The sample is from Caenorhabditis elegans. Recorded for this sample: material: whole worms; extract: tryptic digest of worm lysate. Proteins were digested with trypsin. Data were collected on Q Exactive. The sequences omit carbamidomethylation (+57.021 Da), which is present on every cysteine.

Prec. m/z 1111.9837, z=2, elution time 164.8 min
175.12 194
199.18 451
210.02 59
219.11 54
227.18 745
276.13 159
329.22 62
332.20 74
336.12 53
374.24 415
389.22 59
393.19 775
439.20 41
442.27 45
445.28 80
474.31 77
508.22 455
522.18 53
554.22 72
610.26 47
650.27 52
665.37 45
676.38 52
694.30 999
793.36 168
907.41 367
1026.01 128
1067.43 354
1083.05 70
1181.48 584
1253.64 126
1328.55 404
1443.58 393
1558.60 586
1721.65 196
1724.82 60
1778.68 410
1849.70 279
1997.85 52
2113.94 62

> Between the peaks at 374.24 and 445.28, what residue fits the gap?
The gap comes to 71.04. The residue that fits is alanine (A), residue mass 71.04.

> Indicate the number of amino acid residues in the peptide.
Peptide length = 18 residues.

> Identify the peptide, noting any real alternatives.
- LLFAGYDDFNCNVWDSMR	99%

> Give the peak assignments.
y1+ = 175.12; a2+ = 199.18; internal FA = 219.11; b2+ = 227.18; internal FAG = 276.13; internal LFA = 332.20; internal GYD = 336.12; b3+ = 374.24; internal LFAG = 389.22; y3+ = 393.19; internal FAGY = 439.20; b4+ = 445.28; y4+ = 508.22; b6+ = 665.37; y5+ = 694.30; y6+ = 793.36; y7+ = 907.41; y9+ = 1181.48; y10+ = 1328.55; y11+ = 1443.58; y12+ = 1558.60; y13+ = 1721.65; y14+ = 1778.68

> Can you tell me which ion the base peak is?
At m/z 694.30 the ion is y5+, which denotes the last 5 residues (WDSMR), charge 1+.

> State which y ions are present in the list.
y1, y3, y4, y5, y6, y7, y9, y10, y11, y12, y13 and y14.